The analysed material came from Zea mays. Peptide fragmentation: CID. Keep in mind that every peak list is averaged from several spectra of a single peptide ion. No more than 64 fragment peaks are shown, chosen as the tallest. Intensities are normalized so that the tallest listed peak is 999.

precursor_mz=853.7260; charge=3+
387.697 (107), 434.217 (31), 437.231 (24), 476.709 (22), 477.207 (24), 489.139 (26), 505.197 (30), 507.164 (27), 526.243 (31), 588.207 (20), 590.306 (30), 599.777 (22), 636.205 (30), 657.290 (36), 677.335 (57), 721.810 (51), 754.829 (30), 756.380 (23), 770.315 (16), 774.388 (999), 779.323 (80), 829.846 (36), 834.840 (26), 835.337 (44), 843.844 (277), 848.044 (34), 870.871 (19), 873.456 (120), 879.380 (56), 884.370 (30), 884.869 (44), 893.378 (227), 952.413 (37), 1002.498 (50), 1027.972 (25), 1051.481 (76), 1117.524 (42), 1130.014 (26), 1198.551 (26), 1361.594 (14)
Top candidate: N(deam)NAGFPHNVVFDEDEVPSGVDATK
Posterior probability: 65%
Competing matches: NN(deam)AGFPHNVVFDEDEVPSGVDATK (30%)
Ions assigned (best match): {"y(8)++": 387.697, "y(4)": 434.217, "y(9)++": 437.231, "b(9)++": 476.709, "a(5)": 477.207, "internal-DEDE": 489.139, "b(5)": 505.197, "internal-FDED": 507.164, "b(10)++": 526.243, "y(6)": 590.306, "b(11)++": 599.777, "b(12)++": 657.290, "y(7)": 677.335, "b(13)++": 721.810, "y(14)++": 754.829, "y(8)-H2O": 756.380, "b(14)-H2O++": 770.315, "y(8)": 774.388, "b(14)++": 779.323, "b(15)-H2O++": 834.840, "b(8)-H2O": 835.337, "b(15)++": 843.844, "prec-NH3+++": 848.044, "y(9)": 873.456, "b(16)-H2O++": 884.370, "b(16)-NH3++": 884.869, "b(16)++": 893.378, "b(9)": 952.413, "y(10)": 1002.498, "y(19)++": 1027.972, "b(10)": 1051.481, "y(11)": 1117.524, "y(21)++": 1130.014, "b(11)": 1198.551, "y(13)": 1361.594}